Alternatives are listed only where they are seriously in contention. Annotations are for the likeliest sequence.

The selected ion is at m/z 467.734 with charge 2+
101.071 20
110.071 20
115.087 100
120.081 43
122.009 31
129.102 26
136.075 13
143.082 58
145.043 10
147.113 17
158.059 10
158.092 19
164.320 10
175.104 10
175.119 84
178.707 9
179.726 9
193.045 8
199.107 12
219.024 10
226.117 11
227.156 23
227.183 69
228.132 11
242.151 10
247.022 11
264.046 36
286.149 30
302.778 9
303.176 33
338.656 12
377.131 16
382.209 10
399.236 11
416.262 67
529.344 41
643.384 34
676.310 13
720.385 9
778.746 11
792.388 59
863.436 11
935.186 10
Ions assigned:
175.12,y1+
303.18,y2+
416.26,y3+
529.34,y4+
643.38,y5+
792.39,y6+
863.44,y7+
143.08,b2+
158.09,y1-NH3+
286.15,y2-NH3+
399.24,y3-NH3+
115.09,a2+
242.15,internal LQ
264.05,internal C[Methylthio]N
377.13,internal C[Methylthio]NL
101.07,Imm-Q
Possible sequences:
* AAC[Methylthio]NLLQR (99%)
Formula: C37H67N13O11S2
Explained intensity: 59%
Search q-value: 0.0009
Neutral mass: 933.453 Da

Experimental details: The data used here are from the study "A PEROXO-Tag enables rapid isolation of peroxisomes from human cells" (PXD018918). The material is from Homo sapiens. Sample conditions: strain: HEK293T; material: whole-cell lysate; extract: none (whole-cell digest); pool: Control-PEROXO and HA-PEROXO cells combined, high pH fractionated. The protease here was trypsin. The instrument used was Q Exactive HF-X.